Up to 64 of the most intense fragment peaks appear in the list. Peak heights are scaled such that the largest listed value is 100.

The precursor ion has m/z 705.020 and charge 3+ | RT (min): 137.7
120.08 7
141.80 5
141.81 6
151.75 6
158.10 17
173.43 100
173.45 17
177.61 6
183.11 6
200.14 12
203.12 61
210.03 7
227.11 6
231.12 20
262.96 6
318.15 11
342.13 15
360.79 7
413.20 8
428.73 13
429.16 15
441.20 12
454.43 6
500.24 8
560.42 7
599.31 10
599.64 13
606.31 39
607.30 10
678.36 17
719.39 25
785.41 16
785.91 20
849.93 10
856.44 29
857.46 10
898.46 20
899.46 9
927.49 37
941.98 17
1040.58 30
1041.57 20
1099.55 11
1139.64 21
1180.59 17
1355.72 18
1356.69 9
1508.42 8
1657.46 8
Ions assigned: 203.12 -> a2; 227.11 -> int PE; 231.12 -> b2; 318.15 -> b3; 413.20 -> int VSPE; 428.73 -> y7++; 429.16 -> int SPED; 441.20 -> int PEDV; 599.31 -> y16+++; 599.64 -> y16+++ iso1; 606.31 -> y5; 678.36 -> y12++; 719.39 -> y6; 785.41 -> y14++; 785.91 -> y14++ iso1; 849.93 -> y15++; 856.44 -> y7; 898.46 -> y16++; 927.49 -> y8; 941.98 -> y17++; 1040.58 -> y9; 1139.64 -> y10; 1355.72 -> y12
Peptide matches:
1. MVSPEDVSEVLAHIGTC(cam)LR: firm
Modifications: carbamidomethylation on C17 | Formula: C89H149N25O30S2 | Bonds covered: 11 of 18 | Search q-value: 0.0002 | Organism: Mus musculus | Measured neutral mass: 2112.038 Da | Order taken from the database: M1-V2, D6-V7, S8-E9, G15-R19

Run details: Species: Mus musculus. Cleaved with trypsin. Acquired with HCD fragmentation.